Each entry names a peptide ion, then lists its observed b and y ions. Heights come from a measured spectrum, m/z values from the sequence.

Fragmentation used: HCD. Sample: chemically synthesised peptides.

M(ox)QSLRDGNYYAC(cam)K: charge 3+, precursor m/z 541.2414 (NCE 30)
147.113 [29] y1
276.101 [12] b2
307.143 [26] y2
378.181 [36] y3
459.709 [4] b8++
541.244 [88] y4
573.753 [9] y9++
630.296 [18] y10++
673.812 [100] y11++
704.307 [10] y5
737.841 [23] y12++
875.372 [5] y7
918.410 [6] b8
990.399 [4] y8
1081.473 [3] b9

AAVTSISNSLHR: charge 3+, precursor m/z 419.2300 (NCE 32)
143.081 [30] b2
175.119 [51] y1
242.150 [14] b3
312.178 [20] y2
313.672 [5] y5++
357.188 [15] y6++
413.730 [17] y7++
425.262 [7] y3
457.246 [20] y8++
507.770 [34] y9++
512.294 [23] y4
557.304 [8] y10++
626.337 [25] y5
713.369 [100] y6
826.453 [25] y7
913.485 [24] y8
1014.533 [7] y9

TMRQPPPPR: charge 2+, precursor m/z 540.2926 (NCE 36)
175.119 [26] y1
233.095 [6] b2
259.131 [3] b4++
272.172 [5] y2
282.169 [4] y5++
307.658 [34] b5++
356.184 [43] b6++
369.224 [13] y3
389.197 [39] b3
404.710 [13] b7++
424.248 [11] y7++
466.277 [22] y4
489.769 [3] y8++
517.255 [32] b4
563.330 [100] y5
614.308 [5] b5
691.389 [29] y6
711.361 [4] b6
808.413 [3] b7
905.466 [10] b8

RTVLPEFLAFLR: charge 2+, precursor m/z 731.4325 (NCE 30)
175.119 [100] y1
258.156 [5] b2
288.203 [6] y2
357.224 [5] b3
422.240 [14] b7++
470.309 [23] b4
478.782 [28] b8++
514.300 [33] b9++
587.835 [7] b10++
696.404 [46] b6
766.461 [47] y6
843.472 [28] b7
956.556 [20] b8
992.556 [74] y8
1027.594 [60] b9
1105.641 [21] y9
1174.662 [36] b10
1204.709 [24] y10
1287.746 [55] b11
1305.757 [66] y11

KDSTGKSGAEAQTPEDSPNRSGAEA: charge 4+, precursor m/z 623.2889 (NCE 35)
219.098 [13] y2
244.129 [14] b2
290.135 [2] y3
309.166 [1] b6++
331.161 [6] b3
344.837 [2] b11+++
347.156 [2] y4
381.193 [1] b8++
387.523 [2] b12+++
401.196 [65] y8++
416.712 [3] b9++
421.205 [5] b13+++
432.209 [7] b4
434.188 [2] y5
444.712 [9] y9++
481.233 [20] b10++
489.230 [6] b5
496.571 [2] b15+++
502.226 [2] y10++
516.751 [29] b11++
563.924 [7] b17+++
580.781 [65] b12++
590.289 [6] y6
615.273 [29] y12++
617.325 [27] b6
631.305 [100] b13++
665.797 [2] y13++
679.831 [4] b14++
686.323 [6] b20+++
704.332 [17] y7
715.333 [3] b21+++
734.340 [10] b22+++
744.352 [14] b15++
758.019 [9] b23+++
761.379 [2] b8
801.034 [4] b24+++
801.385 [87] y8
801.866 [20] b16++
832.416 [6] b9
845.382 [6] b17++
888.417 [24] y9
961.458 [7] b10
1003.444 [26] y10
1032.496 [10] b11
1072.496 [2] b21++
1132.487 [5] y11
1160.554 [7] b12
1229.539 [5] y12
1261.602 [9] b13

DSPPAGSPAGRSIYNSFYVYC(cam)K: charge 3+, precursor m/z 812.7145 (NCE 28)
147.113 [6] y1
203.066 [7] b2
300.119 [4] b3
307.143 [22] y2
397.172 [5] b4
468.209 [3] b5
470.207 [22] y3
497.241 [1] b11++
525.230 [2] b6
569.275 [6] y4
597.299 [1] b13++
612.262 [4] b7
678.831 [3] b14++
732.339 [7] y5
735.852 [1] b15++
828.896 [1] y13++
879.407 [3] y6
912.941 [26] y15++
956.457 [8] y16++
966.439 [3] y7
984.967 [28] y17++
1020.486 [22] y18++
1069.012 [100] y19++
1080.482 [3] y8
1117.539 [10] y20++
1243.545 [3] y9
1356.629 [1] y10
1356.654 [1] b14
1443.661 [1] y11